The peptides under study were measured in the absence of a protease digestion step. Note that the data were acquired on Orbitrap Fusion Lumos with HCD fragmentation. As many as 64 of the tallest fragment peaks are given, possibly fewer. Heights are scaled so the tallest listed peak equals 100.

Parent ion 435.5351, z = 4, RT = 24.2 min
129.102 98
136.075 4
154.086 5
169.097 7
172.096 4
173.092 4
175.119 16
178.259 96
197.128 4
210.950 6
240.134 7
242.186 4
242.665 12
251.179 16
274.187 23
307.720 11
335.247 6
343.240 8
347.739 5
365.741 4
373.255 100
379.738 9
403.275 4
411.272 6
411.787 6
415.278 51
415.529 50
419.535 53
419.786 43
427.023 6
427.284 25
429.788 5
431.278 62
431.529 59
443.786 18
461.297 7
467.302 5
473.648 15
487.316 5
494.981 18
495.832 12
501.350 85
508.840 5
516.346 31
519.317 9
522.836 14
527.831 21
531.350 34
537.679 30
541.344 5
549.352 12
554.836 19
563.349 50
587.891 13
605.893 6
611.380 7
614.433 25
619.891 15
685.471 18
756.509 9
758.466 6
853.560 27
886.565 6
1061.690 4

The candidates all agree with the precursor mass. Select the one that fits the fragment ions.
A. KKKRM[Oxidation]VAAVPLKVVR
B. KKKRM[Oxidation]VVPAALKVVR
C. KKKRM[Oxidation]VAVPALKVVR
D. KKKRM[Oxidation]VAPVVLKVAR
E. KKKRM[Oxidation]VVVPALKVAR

B: KKKRM[Oxidation]VVPAALKVVR. The b and y ions that match come to 12 for A, 20 for B, 15 for C, 7 for D and 8 for E.

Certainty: almost certain, 99%
What each peak is: [(129.102, "b2++"), (169.097, "int(PA)"), (175.119, "y1"), (197.128, "int(VP)"), (240.134, "int(PAA)"), (242.186, "int(LK)"), (242.665, "y4-NH3++"), (251.179, "y4++"), (274.187, "y2"), (307.720, "y5++"), (343.240, "y6++"), (373.255, "y3"), (419.535, "prec-CH4SO++++"), (419.786, "prec-CH4SO++++ isotope"), (427.284, "y8++"), (431.278, "prec-NH3++++"), (431.529, "prec-NH3++++ isotope"), (443.786, "b7++"), (494.981, "y13+++"), (501.350, "y4"), (519.317, "b9-NH3++"), (527.831, "b9++"), (537.679, "y14+++"), (554.836, "b10-NH3++"), (563.349, "b10++"), (611.380, "b11-NH3++"), (614.433, "y5"), (619.891, "b11++"), (685.471, "y6"), (756.509, "y7"), (853.560, "y8"), (886.565, "b7"), (1061.690, "b10-CH4SO")]